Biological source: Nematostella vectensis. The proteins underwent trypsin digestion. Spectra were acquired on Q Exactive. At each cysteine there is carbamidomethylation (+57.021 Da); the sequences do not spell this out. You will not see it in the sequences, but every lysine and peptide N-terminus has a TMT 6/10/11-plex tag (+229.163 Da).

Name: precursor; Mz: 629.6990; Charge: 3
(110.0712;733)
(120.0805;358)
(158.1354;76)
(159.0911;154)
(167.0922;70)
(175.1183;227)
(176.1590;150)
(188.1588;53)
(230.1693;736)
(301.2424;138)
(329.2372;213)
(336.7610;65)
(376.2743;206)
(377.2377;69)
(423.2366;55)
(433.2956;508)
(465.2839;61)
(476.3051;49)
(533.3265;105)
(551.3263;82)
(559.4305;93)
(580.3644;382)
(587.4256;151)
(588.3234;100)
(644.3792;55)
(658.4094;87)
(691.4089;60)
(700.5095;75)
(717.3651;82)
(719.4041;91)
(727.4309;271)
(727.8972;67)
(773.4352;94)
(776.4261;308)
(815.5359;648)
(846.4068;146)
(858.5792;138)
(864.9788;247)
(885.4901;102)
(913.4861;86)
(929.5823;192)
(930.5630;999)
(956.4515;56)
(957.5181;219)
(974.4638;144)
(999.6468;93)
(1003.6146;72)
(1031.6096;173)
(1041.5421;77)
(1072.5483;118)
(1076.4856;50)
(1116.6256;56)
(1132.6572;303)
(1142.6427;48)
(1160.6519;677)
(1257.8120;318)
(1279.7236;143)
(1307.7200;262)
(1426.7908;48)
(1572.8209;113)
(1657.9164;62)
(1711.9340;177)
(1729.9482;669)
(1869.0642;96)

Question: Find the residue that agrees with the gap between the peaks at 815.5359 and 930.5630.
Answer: A gap of 115.0271 fits aspartate (D), residue mass 115.0269.

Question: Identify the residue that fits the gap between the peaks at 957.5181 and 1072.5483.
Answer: The interval measures 115.0302 and matches aspartate (D), residue mass 115.0269.

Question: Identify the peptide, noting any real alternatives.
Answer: KLDDTEFFGK
Probability: 0.99

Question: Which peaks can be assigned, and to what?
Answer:
376.27: y1
433.30: y2
580.36: y3
727.43: y4
957.52: y6
1072.55: y7
587.43: b1
700.51: b2
815.54: b3
930.56: b4
1031.61: b5
1160.65: b6
1307.72: b7
727.90: b8(2+)
1142.64: b6-18
559.43: a1
1003.61: a5
1132.66: a6
1279.72: a7
120.08: imm. F
230.17: cleaved tag

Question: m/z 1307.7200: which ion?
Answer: m/z 1307.7200 = b7; the first 7 residues (KLDDTEF), charge 1+.

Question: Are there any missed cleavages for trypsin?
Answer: Yes; the enzyme missed 1, after K1.